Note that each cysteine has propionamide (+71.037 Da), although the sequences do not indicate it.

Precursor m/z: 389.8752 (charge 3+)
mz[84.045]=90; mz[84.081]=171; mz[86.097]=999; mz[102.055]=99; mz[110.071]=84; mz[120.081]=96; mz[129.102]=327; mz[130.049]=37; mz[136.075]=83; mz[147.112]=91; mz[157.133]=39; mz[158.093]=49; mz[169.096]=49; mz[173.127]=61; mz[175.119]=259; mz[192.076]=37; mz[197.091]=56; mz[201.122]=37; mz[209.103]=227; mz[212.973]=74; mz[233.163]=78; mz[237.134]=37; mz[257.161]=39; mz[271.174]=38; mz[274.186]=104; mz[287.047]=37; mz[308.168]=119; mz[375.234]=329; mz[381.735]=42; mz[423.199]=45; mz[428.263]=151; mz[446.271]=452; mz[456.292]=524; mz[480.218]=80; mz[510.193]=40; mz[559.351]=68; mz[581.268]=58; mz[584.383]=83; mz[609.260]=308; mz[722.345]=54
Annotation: [(175.119, "y1 +R"), (274.186, "y2 +V"), (375.234, "y3 +T"), (446.271, "y4 +A"), (559.351, "y5 +L"), (209.103, "b2 +AH"), (308.168, "b3 +V"), (423.199, "b4 +D"), (480.218, "b5 +G"), (609.260, "b6 +E"), (722.345, "b7 +L"), (158.093, "y1-NH3"), (257.161, "y2-NH3"), (428.263, "y4-H2O"), (271.174, "y5-H2O(2+)"), (581.268, "a6"), (173.127, "internal TV-CO"), (201.122, "internal TV"), (237.134, "internal HV"), (84.045, "immonium E-H2O"), (86.097, "immonium L/I"), (102.055, "immonium E"), (110.071, "immonium H")]
Peptide call: AHVDGELATVR [99%]
Mods: none | Elemental formula: C49H82N16O17 | Error: -0.5 ppm | Bond coverage: 9 of 10 | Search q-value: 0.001 | Protein's organism: Bos taurus | Specificity: one end was not made by the enzyme

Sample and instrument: The specimen is from Bos taurus. The sample: strain: German Holstein; material: kidney cortex and medulla; medium: total mixed ration, 15% crude protein. Protease: trypsin. The data come from Q Exactive HF.